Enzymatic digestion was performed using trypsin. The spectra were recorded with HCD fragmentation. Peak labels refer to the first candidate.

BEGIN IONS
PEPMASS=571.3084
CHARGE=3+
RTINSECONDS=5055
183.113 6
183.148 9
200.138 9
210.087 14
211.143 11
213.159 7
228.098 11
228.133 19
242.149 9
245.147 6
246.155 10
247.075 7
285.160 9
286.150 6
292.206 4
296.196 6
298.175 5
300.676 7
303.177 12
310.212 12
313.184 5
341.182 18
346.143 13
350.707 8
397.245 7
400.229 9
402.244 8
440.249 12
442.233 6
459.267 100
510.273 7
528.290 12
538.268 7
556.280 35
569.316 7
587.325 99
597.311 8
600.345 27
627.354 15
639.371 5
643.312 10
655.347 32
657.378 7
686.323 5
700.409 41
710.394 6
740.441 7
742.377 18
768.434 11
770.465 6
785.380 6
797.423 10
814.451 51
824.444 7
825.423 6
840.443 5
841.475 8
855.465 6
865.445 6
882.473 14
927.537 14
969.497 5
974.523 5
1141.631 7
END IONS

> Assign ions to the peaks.
- 183.148: internal-PL-28
- 200.138: internal-LN-28
- 210.087: b2-18
- 211.143: internal-PL
- 213.159: internal-LV
- 228.098: b2
- 228.133: internal-LN
- 242.149: internal-IQ
- 247.075: internal-MD
- 286.150: y2-17
- 303.177: y2
- 310.212: internal-PLV
- 313.184: a3
- 341.182: b3
- 346.143: internal-VMD
- 350.707: y6^2
- 402.244: y3
- 440.249: b4
- 459.267: y4
- 556.280: internal-PLVMD
- 587.325: y5
- 655.347: internal-PLVMDV
- 686.323: b6
- 700.409: y6
- 785.380: b7
- 797.423: y7-17
- 814.451: y7
- 927.537: y8
- 1141.631: y10

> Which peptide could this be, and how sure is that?
- [Carbamyl]-SPLVMDVLNIQGVQR (near certain, 99%)

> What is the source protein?
Cytoplasmic dynein 1 heavy chain 1 (DYNC1H1, Q14204), residues 1585 to 1599.